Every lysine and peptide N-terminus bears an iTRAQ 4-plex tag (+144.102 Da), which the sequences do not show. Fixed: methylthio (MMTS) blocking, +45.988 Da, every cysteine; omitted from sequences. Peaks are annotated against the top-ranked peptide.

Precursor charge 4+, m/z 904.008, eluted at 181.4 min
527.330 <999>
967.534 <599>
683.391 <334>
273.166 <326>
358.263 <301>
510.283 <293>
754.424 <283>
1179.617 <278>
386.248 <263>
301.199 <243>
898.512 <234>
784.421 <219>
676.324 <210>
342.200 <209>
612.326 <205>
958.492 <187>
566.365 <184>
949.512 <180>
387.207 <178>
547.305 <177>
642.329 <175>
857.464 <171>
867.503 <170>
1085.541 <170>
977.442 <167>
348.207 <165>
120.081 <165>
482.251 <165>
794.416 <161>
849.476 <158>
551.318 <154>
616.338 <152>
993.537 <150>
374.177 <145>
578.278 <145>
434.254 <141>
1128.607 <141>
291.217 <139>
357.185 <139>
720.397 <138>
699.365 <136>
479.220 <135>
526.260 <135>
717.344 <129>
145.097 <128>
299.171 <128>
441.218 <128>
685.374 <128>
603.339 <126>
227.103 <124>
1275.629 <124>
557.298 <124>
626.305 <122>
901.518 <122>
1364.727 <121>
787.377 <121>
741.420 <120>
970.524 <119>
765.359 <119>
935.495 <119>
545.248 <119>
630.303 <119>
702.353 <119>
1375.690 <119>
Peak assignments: 120.08 immonium F, 273.17 b2, 299.17 LAN internal, 358.26 a3, 386.25 b3, 527.33 y5, 683.39 b6, 741.42 y7, 754.42 b7, 867.50 b8, 949.51 y9-H2O, 967.53 y9, 1179.62 y11, 1275.63 y12-H2O
Matches: {"GAIPEAALSTLAPKPVIFALANPDPEVDPALAR": 0.90}
Modifications: only the fixed ones; Elemental formula: C160[13C]6H270N40[15N]2O47; Monoisotopic mass: 3612.0171 Da; Intensity explained: 36%; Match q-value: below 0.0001; Species: Acidithiobacillus ferrooxidans

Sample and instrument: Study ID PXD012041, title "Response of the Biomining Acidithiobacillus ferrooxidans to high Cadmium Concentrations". The sample was obtained from Acidithiobacillus ferrooxidans ATCC 53993. Recorded for this sample: strain: ATCC 53993; material: cells; itraq mix: control (114), adapted to 100 mM CdSO4 (115), 60 min shock in 75 mM CdSO4 (116). Peptides were generated by digestion with trypsin. Acquisition instrument: TripleTOF 5600.